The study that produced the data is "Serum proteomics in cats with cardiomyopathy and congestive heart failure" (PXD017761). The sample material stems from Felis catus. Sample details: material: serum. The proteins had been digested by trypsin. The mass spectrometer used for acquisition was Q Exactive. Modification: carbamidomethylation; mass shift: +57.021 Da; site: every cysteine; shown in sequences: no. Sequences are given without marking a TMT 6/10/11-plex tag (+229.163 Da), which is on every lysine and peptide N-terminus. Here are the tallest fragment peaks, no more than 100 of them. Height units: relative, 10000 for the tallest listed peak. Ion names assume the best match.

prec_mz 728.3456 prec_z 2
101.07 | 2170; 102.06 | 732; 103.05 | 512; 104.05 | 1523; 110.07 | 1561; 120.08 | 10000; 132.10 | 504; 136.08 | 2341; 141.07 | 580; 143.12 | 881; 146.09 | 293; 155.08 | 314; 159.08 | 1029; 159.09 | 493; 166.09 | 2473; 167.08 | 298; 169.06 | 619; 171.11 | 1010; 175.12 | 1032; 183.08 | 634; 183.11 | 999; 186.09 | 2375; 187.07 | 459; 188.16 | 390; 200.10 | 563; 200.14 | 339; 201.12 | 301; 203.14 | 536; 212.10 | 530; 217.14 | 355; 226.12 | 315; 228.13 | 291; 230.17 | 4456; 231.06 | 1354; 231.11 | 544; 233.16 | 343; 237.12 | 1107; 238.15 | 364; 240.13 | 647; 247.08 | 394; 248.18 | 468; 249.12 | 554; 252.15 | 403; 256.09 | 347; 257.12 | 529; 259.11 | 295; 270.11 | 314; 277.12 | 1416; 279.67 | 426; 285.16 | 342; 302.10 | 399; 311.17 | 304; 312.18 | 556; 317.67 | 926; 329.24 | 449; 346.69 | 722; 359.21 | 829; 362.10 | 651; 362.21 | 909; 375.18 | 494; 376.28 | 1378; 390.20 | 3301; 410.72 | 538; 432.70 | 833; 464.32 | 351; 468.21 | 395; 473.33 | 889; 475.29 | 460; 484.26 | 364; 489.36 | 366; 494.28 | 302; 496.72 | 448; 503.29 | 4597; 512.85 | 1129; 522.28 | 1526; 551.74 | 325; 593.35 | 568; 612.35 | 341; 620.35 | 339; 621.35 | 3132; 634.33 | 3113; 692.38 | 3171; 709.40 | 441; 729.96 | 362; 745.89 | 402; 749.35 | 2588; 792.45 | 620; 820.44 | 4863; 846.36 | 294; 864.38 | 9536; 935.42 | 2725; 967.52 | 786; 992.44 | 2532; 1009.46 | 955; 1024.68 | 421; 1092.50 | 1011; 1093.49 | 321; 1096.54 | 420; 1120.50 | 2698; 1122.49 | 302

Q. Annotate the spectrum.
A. {"166.09": "y(1)", "237.12": "y(2)", "390.20": "b(1)", "503.29": "b(2)", "634.33": "b(3)", "749.35": "b(4)", "864.38": "b(5)", "935.42": "b(6)", "992.44": "b(7)", "1120.50": "b(8)", "846.36": "b(5)-H2O", "362.21": "a(1)", "475.29": "a(2)", "1092.50": "a(8)", "143.12": "int VA-CO", "159.08": "int DA-CO", "171.11": "int VA", "186.09": "int GQ", "187.07": "int DA", "200.14": "int QV-CO", "228.13": "int QV", "231.06": "int DD", "247.08": "int MD", "257.12": "int AGQ", "285.16": "int GQV", "302.10": "int DDA", "362.10": "int MDD", "101.07": "immonium Q", "104.05": "immonium M", "120.08": "immonium F", "230.17": "cleaved tag"}

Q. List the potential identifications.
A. CLMDDAGQVAF (99%)

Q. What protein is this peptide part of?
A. Serotransferrin (TF, A0ABI7XZV6), residues 218 to 228.